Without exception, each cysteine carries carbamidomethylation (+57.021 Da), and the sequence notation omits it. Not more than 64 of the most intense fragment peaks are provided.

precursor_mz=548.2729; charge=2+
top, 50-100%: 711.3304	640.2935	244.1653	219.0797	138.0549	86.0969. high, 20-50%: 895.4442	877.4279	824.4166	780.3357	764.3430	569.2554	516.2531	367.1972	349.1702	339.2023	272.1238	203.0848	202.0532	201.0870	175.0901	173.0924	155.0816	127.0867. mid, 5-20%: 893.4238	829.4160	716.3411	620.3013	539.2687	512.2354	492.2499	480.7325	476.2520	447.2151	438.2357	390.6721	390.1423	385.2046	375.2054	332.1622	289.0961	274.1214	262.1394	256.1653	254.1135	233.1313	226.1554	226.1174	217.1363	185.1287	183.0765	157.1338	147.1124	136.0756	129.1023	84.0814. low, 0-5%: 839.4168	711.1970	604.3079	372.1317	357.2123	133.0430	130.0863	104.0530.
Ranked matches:
- EAALAAGYSDK [90%]
Modifications: none
Molecular formula: C47H74N12O18
Explained intensity: 47%
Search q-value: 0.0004
Protein match: acetyl-CoA C-acyltransferase (PSYICH_LOCUS14316, A0A9P0DD85)
Protein positions: 113-123
Taxon: Psylliodes chrysocephalus
Measured neutral mass: 1094.531 Da
Order not shown by the fragments: E1-A2
Explained peaks:
86.0969: imm L/I
711.3304: y7
640.2935: y6
201.0870: b2
272.1238: b3
569.2554: y5
173.0924: a2
367.1972: b4-H2O
895.4442: y9
349.1702: y3
824.4166: y8
147.1124: y1
183.0765: b2-H2O
185.1287: internal AL
157.1338: internal AL-CO
254.1135: b3-H2O
438.2357: b5-H2O
129.1023: y1-H2O
539.2687: prec-H2O(2+)
512.2354: y4
136.0756: imm Y
262.1394: y2
256.1653: internal AAL
84.0814: imm K-NH3
385.2046: b4
357.2123: a4
130.0863: y1-NH3
Likely co-fragmented peptide: AM(+15.99)ICQTMPK, charge 2, m/z 548.25; its peaks: b2 219.0797, y2 244.1653, b3 332.1622, y3 375.2054, y4 476.2520, y5 604.3079, y6 764.3430, y7 877.4279

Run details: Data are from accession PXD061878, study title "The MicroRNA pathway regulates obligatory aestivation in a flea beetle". The origin of the sample is Psylliodes chrysocephalus. The sample: material: whole body, adult females (pool of 4). Enzyme: trypsin. Instrument = Q Exactive; fragmentation = HCD.